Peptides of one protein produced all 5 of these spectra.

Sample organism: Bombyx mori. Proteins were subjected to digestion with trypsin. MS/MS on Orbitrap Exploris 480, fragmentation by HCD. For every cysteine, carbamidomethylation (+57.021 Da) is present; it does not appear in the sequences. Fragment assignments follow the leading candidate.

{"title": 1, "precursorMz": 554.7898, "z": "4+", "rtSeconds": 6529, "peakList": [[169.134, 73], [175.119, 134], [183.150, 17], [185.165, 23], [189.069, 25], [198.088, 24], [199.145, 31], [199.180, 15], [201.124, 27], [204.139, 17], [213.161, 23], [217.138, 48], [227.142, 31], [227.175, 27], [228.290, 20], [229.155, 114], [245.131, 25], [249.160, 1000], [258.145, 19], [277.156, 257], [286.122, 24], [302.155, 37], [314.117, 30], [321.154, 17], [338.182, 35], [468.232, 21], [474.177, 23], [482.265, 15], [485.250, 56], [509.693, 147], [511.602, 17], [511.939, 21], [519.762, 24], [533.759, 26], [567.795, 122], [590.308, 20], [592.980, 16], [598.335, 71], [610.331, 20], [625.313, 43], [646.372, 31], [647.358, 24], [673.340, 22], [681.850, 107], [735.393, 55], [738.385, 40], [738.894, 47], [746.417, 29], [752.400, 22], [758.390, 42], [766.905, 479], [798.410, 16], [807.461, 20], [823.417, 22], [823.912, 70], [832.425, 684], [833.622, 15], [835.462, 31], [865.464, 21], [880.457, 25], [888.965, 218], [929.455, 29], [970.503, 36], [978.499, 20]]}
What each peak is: {"249.16": "a_2+", "832.43": "y_13++", "766.91": "y_12++", "277.16": "b_2+", "888.97": "y_14++", "175.12": "y_1+", "567.80": "y_8++", "681.85": "y_10++", "598.34": "y_4+", "823.91": "y_13-NH3++", "485.25": "y_3+", "735.39": "y_5+", "217.14": "internal LM-CO", "625.31": "y_9++", "758.39": "y_12-NH3++", "738.39": "y_11++", "302.16": "internal LMG", "970.50": "y_15++", "338.18": "y_2+", "227.18": "internal LL", "245.13": "internal LM", "880.46": "y_14-NH3++", "189.07": "internal MG", "673.34": "y_10-NH3++", "823.42": "y_13-H2O++", "511.94": "y_12+++ iso1", "511.60": "y_12+++", "321.15": "y_2-NH3+", "592.98": "y_14+++", "199.18": "internal LL-CO"}
Call: YIYLMGLLDRNEHLFYR 0.99

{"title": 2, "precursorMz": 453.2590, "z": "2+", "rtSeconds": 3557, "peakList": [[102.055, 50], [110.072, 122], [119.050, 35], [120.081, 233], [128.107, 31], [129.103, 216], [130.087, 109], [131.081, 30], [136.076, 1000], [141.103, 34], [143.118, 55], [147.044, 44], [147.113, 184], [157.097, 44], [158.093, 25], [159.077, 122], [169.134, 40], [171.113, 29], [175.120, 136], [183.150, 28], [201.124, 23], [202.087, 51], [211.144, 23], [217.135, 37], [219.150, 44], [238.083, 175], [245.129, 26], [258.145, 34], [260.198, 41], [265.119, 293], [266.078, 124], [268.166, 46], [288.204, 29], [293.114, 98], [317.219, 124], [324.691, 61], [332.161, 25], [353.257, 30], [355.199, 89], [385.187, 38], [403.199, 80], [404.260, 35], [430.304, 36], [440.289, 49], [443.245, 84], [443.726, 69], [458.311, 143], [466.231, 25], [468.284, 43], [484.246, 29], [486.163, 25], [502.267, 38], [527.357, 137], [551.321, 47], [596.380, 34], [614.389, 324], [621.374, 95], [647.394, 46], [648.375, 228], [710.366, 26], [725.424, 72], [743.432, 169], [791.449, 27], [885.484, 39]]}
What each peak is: {"120.08": "immonium F", "648.38": "y_6+", "129.10": "y_1-H2O+", "147.11": "y_1+", "317.22": "y_3+", "159.08": "b_2+", "130.09": "y_1-NH3+", "355.20": "b_4+", "403.20": "internal PFSA", "324.69": "y_6++", "551.32": "y_5+", "502.27": "b_5+", "258.15": "b_3+", "131.08": "a_2+", "332.16": "internal PFS"}
Call: TGVPFSAVK 0.99

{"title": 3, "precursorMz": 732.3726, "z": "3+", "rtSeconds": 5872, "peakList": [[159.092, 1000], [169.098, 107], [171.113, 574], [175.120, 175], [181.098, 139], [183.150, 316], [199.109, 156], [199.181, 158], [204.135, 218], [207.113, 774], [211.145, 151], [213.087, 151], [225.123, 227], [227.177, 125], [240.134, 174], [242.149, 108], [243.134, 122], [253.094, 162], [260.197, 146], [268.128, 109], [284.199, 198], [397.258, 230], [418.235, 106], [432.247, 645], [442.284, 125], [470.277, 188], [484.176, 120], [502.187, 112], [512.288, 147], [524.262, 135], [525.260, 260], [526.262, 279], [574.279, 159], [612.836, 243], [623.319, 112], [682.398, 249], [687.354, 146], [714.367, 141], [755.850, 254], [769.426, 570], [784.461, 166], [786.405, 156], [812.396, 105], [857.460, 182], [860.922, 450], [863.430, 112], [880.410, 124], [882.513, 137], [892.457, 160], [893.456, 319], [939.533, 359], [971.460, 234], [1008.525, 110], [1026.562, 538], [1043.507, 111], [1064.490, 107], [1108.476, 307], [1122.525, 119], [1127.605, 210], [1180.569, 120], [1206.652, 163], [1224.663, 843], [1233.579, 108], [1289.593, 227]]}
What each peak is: {"159.09": "immonium W", "1224.66": "y_12+", "171.11": "b_2+", "769.43": "y_7+", "1026.56": "y_10+", "939.53": "y_9+", "682.40": "y_6+", "612.84": "y_12++", "971.46": "b_10+", "397.26": "y_3+", "1127.61": "y_11+", "284.20": "b_3+", "470.28": "b_4+", "1206.65": "y_12-H2O+", "253.09": "internal DH", "199.11": "internal PT", "512.29": "y_4+", "260.20": "y_2+", "181.10": "internal PT-H2O", "882.51": "y_8+", "442.28": "a_4+", "863.43": "y_18++"}
Call: IGLWGSGDGQPTSGLSGLDHLK 0.99

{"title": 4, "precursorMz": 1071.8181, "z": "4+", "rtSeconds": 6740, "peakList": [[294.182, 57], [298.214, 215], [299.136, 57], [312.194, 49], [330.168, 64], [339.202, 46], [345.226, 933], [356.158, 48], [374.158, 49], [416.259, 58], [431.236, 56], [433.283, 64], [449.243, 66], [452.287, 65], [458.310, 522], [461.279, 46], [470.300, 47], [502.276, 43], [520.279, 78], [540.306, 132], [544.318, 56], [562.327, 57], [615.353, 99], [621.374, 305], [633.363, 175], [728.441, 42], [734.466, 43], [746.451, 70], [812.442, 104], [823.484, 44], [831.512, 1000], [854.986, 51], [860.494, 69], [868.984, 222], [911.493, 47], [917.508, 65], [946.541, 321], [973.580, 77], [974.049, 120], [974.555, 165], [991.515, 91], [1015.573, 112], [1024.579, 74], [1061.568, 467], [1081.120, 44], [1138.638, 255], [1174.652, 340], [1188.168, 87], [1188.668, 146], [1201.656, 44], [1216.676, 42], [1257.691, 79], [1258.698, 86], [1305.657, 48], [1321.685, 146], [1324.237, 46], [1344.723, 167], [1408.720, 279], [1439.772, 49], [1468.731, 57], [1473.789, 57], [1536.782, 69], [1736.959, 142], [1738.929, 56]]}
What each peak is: {"831.51": "y_7+", "345.23": "y_3+", "458.31": "y_4+", "1061.57": "y_9+", "1174.65": "y_10+", "946.54": "y_8+", "621.37": "y_5+", "1408.72": "y_12+", "1138.64": "b_21++", "868.98": "b_16++", "298.21": "b_3+", "633.36": "b_6+", "1344.72": "y_12-CH4SO+", "974.56": "b_18++ iso1", "1188.67": "b_22++ iso1", "1321.69": "y_11+", "1736.96": "b_16+", "540.31": "internal PITID", "974.05": "b_18++", "1015.57": "b_19-H2O++", "812.44": "b_15++", "615.35": "b_6-H2O+", "1188.17": "b_22++", "1258.70": "b_24-NH3++", "1257.69": "y_11-CH4SO+", "973.58": "b_10+", "1024.58": "b_19++", "746.45": "b_7+", "860.49": "b_9+", "1536.78": "y_13+", "449.24": "internal ALYT", "917.51": "b_17++", "330.17": "internal TID", "433.28": "a_4+", "416.26": "y_7++", "1473.79": "b_28-NH3++", "562.33": "b_5+", "294.18": "internal PIT-H2O", "544.32": "b_5-H2O+", "312.19": "internal PIT", "1324.24": "b_25++", "461.28": "b_4+", "1081.12": "b_20++", "734.47": "y_6+", "728.44": "b_7-H2O+", "1216.68": "b_23++"}
Call: LALYTALGGIKPHQCLPITIDVGTNTQSM(ox)LDDPLYIGLR 0.99

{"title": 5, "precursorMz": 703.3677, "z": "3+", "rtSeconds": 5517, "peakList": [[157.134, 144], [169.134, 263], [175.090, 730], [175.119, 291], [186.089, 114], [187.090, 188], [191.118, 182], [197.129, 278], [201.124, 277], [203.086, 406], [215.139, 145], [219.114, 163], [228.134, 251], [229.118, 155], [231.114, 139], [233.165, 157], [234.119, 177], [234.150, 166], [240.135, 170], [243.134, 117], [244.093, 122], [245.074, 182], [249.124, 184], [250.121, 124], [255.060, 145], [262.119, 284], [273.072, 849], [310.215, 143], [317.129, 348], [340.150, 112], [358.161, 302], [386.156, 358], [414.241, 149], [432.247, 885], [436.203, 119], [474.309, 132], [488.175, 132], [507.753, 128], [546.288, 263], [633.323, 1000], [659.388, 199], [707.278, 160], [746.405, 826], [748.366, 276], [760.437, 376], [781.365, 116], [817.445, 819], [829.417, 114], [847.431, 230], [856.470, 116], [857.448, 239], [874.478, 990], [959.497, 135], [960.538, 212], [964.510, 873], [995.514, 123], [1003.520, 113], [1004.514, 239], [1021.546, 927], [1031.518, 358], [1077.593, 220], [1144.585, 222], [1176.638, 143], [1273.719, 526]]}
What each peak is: {"633.32": "y_6+", "432.25": "y_4+", "964.51": "y_9+", "746.41": "y_7+", "817.45": "y_8+", "175.09": "a_2+", "1273.72": "y_12+", "203.09": "b_2+", "317.13": "b_3+", "262.12": "internal NF", "197.13": "internal PV", "201.12": "internal LS", "169.13": "internal PV-CO", "546.29": "y_5+", "1144.59": "b_10+", "1077.59": "y_10+", "191.12": "internal FA-CO", "219.11": "internal FA", "707.28": "b_6+", "310.22": "internal PVI", "244.09": "internal NE", "186.09": "internal AN"}
Call: MANFNEKPVIFALSNPTSK 0.99

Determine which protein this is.
Malic enzyme (100101182, A0A8R2GBT1).

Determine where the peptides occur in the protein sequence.
TGVPFSAVK (45-53), IGLWGSGDGQPTSGLSGLDHLK (73-94), YIYLMGLLDRNEHLFYR (146-162), LALYTALGGIKPHQCLPITIDVGTNTQSMLDDPLYIGLR (248-286), MANFNEKPVIFALSNPTSK (470-488).

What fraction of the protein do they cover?
16% of the protein: 106 of 645 residues.